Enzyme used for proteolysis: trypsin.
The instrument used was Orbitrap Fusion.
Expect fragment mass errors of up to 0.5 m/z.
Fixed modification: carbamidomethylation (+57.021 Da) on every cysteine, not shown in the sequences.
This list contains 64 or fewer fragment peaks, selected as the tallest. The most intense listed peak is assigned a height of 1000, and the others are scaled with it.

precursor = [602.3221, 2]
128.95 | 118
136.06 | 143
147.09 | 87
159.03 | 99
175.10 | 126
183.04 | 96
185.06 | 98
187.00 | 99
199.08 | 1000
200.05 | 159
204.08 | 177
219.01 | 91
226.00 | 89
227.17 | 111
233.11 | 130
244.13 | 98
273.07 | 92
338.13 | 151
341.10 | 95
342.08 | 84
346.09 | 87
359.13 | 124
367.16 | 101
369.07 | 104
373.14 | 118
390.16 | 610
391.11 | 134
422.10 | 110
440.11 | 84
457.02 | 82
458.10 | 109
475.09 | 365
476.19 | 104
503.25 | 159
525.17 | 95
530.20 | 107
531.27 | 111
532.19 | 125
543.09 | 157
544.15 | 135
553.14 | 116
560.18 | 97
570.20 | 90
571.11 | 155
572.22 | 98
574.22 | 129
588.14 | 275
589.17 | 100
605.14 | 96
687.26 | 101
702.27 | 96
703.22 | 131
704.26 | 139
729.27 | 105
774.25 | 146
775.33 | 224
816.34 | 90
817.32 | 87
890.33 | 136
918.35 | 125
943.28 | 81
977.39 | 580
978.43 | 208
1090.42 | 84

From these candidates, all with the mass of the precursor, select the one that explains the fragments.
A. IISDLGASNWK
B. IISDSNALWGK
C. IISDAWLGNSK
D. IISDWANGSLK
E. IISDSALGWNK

B - IISDSNALWGK.

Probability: 99%
Fragment annotation:
147.09 y1
159.03 immonium W
187.00 y2-NH3
199.08 a2
204.08 y2
227.17 b2
373.14 y3-NH3
390.16 y3
391.11 y3 isotope
503.25 y4
574.22 y5
775.33 y7
890.33 y8
977.39 y9
978.43 y9 isotope
1090.42 y10